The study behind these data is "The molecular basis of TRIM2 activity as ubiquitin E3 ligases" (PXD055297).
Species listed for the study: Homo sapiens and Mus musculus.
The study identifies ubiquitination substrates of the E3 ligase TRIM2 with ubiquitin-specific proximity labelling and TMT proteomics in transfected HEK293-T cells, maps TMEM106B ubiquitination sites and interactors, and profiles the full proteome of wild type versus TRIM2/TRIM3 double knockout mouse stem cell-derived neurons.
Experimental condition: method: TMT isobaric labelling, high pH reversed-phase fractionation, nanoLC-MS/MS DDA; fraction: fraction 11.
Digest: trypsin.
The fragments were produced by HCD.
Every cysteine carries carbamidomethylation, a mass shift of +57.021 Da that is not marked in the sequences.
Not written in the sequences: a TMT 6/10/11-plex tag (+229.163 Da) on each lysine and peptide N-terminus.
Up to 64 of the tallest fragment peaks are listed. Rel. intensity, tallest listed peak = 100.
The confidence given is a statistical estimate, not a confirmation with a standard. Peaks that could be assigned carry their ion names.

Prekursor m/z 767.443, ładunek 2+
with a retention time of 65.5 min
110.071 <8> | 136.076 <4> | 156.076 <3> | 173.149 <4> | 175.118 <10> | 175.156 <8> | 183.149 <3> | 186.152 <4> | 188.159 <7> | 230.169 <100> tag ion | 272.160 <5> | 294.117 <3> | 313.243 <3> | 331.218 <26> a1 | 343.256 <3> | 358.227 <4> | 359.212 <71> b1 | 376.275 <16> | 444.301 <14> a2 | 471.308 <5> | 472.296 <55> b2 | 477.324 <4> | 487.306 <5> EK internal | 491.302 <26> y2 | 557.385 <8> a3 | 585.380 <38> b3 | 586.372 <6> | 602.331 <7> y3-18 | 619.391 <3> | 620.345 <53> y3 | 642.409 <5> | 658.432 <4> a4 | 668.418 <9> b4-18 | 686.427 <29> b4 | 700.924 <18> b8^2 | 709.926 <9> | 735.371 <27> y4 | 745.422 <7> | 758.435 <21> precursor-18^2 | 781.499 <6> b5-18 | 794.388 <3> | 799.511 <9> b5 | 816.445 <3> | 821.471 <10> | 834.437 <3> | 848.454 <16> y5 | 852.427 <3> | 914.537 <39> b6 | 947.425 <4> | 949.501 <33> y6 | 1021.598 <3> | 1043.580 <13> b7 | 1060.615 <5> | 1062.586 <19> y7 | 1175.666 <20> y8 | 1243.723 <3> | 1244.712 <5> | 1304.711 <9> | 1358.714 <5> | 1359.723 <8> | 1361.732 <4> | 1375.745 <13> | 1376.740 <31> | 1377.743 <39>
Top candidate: ELLTLDEKD - 99%
Formula: C62[13C]8H118N12[15N]2O23 | Intensity explained: 71% | Bonds covered: 8 of 8 | Observed mass: 1532.871 Da